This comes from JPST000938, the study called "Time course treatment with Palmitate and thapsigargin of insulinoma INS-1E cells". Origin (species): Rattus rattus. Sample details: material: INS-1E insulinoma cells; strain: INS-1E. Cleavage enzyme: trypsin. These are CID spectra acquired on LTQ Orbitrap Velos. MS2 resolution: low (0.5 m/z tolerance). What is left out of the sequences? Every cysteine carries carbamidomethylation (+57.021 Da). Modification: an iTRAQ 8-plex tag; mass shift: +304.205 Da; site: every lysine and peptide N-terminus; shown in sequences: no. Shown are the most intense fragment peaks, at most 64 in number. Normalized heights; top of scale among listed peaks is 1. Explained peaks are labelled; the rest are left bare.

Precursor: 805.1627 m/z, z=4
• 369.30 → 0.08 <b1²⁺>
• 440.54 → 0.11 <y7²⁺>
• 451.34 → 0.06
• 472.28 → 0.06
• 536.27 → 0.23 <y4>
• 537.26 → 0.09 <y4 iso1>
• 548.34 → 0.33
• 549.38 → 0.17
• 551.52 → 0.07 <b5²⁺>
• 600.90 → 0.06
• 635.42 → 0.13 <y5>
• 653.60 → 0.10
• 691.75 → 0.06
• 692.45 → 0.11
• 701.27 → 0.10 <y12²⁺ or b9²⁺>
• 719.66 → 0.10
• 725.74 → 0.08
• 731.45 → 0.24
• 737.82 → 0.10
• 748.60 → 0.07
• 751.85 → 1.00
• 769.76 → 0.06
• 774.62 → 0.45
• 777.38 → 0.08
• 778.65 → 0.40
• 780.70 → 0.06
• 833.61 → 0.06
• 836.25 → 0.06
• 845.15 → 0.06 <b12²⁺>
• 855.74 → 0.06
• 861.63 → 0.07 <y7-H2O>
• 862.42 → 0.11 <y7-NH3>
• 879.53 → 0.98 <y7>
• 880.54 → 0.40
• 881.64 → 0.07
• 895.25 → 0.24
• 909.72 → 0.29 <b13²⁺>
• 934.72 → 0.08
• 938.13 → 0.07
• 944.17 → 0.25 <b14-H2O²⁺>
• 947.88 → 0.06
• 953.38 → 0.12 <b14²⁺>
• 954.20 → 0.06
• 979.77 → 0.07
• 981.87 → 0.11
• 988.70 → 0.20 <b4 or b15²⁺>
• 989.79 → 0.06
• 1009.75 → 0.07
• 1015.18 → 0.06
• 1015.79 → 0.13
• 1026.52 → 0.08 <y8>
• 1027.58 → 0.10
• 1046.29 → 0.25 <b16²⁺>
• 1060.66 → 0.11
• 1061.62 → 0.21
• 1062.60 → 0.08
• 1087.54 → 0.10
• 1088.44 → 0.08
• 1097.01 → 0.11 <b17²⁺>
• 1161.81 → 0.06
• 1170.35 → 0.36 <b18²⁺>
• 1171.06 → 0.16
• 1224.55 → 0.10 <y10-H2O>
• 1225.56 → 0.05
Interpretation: KGPPLGGGEGETESADTM[Oxidation]PFVM[Oxidation]LTR
Match probability: 99%
Modifications: oxidation on M18 and oxidation on M22 | Intensity explained: 38% | Cleavages seen: 10 of 24 | Protein: UPF2, regulator of nonsense mediated mRNA decay (Upf2, A0ABK0L3P4) | Residues: 1157-1181 | Neutral mass: 3216.622 Da | Order not fixed by the main ion series: G2-L5, G6-T12, A15-D16, P19-F20, M22-R25